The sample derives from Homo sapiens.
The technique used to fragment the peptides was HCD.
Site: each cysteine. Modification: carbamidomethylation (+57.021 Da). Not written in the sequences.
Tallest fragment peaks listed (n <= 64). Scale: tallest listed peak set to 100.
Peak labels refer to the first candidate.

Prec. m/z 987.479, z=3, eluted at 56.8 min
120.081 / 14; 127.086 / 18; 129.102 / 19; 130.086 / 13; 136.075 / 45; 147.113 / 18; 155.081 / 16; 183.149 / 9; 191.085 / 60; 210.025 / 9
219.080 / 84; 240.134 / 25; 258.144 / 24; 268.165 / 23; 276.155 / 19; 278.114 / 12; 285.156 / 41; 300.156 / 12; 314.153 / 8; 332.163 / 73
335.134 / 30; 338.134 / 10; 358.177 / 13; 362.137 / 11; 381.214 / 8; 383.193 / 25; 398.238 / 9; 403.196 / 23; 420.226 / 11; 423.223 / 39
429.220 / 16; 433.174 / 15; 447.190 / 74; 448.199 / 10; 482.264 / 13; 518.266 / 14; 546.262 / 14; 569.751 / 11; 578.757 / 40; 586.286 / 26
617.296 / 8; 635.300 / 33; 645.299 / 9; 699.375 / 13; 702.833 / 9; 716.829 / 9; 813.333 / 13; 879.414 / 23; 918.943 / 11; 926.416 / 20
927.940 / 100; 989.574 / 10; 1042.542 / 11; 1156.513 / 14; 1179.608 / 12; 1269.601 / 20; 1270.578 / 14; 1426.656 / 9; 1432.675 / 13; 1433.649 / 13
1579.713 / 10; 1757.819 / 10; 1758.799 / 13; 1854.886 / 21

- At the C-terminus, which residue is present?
  Lysine, i.e. K.

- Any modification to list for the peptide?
  The answer is yes: oxidation on M1.

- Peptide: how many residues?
  Number of residues: 25.

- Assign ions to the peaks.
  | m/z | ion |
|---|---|
| 927.94 | y15++ |
| 219.08 | b2 |
| 447.19 | b4 |
| 332.16 | b3 |
| 191.09 | a2 |
| 136.08 | imm(Y) |
| 285.16 | internal-NGL |
| 423.22 | y3 |
| 335.13 | internal-YNG |
| 586.29 | y4 |
| 383.19 | b4-CH4SO |
| 258.14 | y2-H2O |
| 268.17 | b3-CH4SO |
| 879.41 | y14++ |
| 1854.89 | y15 |
| 1269.60 | b22++ |
| 276.16 | y2 |
| 129.10 | y1-H2O |
| 147.11 | y1 |
| 155.08 | b2-CH4SO |
| 120.08 | imm(F) |
| 518.27 | a5 |
| 546.26 | b5 |
| 358.18 | internal-PPY |
| 482.26 | b5-CH4SO |
| 699.38 | y5 |
| 130.09 | y1-NH3 |
| 300.16 | internal-ALD |
| 1179.61 | y9 |
| 278.11 | internal-YN |
| 1042.54 | y8 |
| 918.94 | y15-H2O++ |
| 1757.82 | y14 |
| 1426.66 | y11 |
| 398.24 | internal-NGLL |
| 314.15 | b3-H2O |

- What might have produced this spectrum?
  M[Oxidation]ALDVYNGLLPPYASCHLTELYFEK (0.99)

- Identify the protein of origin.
  Prostatic acid phosphatase (ACP3, P15309), residues 298 to 322.

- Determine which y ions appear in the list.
  y1, y2, y3, y4, y5, y8, y9, y11, y14 and y15.

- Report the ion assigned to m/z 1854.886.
  The ion y15 gives the peak at m/z 1854.886; it corresponds to the last 15 residues (PPYASCHLTELYFEK), charge 1+.